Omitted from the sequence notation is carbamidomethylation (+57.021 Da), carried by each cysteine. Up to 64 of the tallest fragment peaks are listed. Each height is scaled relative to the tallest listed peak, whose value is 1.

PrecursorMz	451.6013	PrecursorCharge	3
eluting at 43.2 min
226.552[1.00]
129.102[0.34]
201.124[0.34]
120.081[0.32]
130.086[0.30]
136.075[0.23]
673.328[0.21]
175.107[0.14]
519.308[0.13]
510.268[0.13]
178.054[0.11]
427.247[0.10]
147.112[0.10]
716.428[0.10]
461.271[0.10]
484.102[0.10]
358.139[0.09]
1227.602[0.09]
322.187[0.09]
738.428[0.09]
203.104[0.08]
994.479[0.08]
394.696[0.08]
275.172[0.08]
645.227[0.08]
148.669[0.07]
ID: TTIALHAIASVQK 0.99
Modifications: none
Formula: C60H105N17O18
Calculated monoisotopic mass: 1351.7823 Da
Precursor error: -0.2 ppm
Intensity explained: 34%
Bonds covered: 7 of 12
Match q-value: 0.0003
Protein match: Protein RecA (recA, A0ABX5QSM3)
Species: Fervidobacterium changbaicum
Order not fixed by the main ion series: A4-L5, A7-A9, S10-V11
What each peak is: 147.11 y1 | 275.17 y2 | 461.27 y4 | 716.43 y7 | 427.25 y8²⁺ | 519.31 y10²⁺ | 203.10 b2 | 129.10 y1-H2O | 130.09 y1-NH3 | 175.11 a2 | 322.19 int(ALH)

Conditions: The sample under study is from Fervidobacterium changbaicum. Recorded for this sample: strain: CBS-1; genome: CP026721. Proteins were digested with trypsin. Data were collected on Orbitrap Exploris 480.